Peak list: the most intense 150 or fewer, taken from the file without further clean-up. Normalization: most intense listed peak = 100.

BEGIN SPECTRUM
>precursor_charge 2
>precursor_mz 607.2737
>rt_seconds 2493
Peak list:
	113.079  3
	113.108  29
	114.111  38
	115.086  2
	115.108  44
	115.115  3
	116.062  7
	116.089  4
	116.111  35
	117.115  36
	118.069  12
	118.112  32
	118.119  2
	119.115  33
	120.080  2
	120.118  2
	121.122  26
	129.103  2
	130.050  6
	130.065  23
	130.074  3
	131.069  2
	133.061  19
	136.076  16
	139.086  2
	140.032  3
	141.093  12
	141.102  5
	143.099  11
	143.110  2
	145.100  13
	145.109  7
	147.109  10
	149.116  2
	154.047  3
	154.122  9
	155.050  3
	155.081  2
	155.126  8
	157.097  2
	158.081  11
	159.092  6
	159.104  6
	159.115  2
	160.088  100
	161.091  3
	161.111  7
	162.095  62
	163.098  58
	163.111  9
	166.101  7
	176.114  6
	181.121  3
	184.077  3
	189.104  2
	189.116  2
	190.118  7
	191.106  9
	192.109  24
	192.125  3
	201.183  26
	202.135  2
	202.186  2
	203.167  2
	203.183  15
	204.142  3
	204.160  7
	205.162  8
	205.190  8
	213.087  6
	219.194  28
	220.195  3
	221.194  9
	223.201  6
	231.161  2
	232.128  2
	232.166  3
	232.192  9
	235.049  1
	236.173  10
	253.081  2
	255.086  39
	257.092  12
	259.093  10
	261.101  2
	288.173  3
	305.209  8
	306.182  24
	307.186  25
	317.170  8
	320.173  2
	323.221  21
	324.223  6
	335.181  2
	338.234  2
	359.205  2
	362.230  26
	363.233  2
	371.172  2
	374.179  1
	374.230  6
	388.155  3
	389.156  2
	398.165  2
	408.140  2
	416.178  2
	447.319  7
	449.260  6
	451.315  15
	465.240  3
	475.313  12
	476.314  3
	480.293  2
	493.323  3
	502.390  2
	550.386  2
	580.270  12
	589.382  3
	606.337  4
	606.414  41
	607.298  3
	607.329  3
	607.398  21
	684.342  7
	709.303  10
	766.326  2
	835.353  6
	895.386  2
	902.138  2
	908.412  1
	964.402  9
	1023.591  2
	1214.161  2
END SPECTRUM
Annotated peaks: 133.061 y1 +N, 232.128 y2 +V, 465.240 b1 +[iTRAQ8plex]-C[Carbamidomethyl], 580.270 b2 +D, 709.303 b3 +E, 895.386 b4 +W, 964.402 b5-18, 159.092 Imm-W, 305.209 cleaved tag, 113.108 reporter, 114.111 reporter, 115.108 reporter, 115.115 reporter, 116.111 reporter, 117.115 reporter, 118.112 reporter, 118.119 reporter, 119.115 reporter, 120.118 reporter, 121.122 reporter
Proposed peptide: [iTRAQ8plex]-C[Carbamidomethyl]DEWSVN
Match confidence: 0.65

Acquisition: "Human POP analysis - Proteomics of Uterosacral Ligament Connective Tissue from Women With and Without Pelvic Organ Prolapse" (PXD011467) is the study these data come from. The specimen is from Homo sapiens. Conditions of this sample: material: uterosacral ligament connective tissue. Proteins were subjected to digestion with trypsin. Acquisition was done on Q Exactive.